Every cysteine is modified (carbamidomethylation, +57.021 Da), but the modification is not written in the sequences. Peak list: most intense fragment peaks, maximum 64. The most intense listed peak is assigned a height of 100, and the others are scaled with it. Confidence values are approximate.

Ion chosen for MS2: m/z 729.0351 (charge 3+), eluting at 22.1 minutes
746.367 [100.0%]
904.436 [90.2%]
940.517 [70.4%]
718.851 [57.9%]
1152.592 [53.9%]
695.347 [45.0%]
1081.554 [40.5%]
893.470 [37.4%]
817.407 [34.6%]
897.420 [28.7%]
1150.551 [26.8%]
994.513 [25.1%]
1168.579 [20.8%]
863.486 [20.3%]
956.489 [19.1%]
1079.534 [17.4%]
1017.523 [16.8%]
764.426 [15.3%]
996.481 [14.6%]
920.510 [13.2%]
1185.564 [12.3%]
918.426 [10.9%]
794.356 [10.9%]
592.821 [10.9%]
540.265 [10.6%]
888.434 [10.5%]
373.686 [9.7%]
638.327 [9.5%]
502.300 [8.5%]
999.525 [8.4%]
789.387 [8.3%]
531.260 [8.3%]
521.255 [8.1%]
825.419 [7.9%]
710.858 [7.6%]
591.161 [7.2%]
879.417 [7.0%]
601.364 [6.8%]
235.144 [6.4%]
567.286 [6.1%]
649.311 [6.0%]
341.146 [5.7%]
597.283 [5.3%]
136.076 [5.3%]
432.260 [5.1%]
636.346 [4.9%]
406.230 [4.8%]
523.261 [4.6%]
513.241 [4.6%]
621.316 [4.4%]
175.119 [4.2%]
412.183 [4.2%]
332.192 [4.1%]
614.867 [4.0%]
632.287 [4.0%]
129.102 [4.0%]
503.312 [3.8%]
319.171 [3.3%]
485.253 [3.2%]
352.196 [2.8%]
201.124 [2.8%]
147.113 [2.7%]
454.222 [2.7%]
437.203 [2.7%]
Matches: {"ATLSGHAGW(ox)VTAISAPQDATSK": "probable, 90%"}
Elemental formula: C94H149N27O33
Monoisotopic mass: 2184.0811 Da
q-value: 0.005
Observed mass: 2184.083 Da
Identified fragments: 147.113 (y_1 +K) | 406.230 (y_4 +ATS) | 521.255 (y_5 +D) | 649.311 (y_6 +Q) | 746.367 (y_7 +P) | 373.686 (y_7(2+)) | 817.407 (y_8 +A) | 904.436 (y_9 +S) | 1017.523 (y_10 +I) | 567.286 (b_6) | 638.327 (b_7 +A) | 695.347 (b_8 +G) | 897.420 (b_9 +W(ox)) | 996.481 (b_10 +V) | 1168.579 (b_12 +TA) | 129.102 (y_1-H2O) | 632.287 (y_6-NH3) | 999.525 (y_10-H2O) | 879.417 (b_9-H2O) | 1079.534 (b_11-H2O) | 540.265 (b_11-H2O(2+)) | 1150.551 (b_12-H2O) | 201.124 (internal-LS) | 341.146 (internal-PQD) | 412.183 (internal-APQD)

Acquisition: Organism of origin: Polytomella sp. SAG 198.80. Sample conditions: strain: SAG 198.80; material: cells; medium: HBP medium with butyrate (1 gC/L); time: exponential growth phase. Digestion protease: trypsin. Source instrument: Q Exactive HF.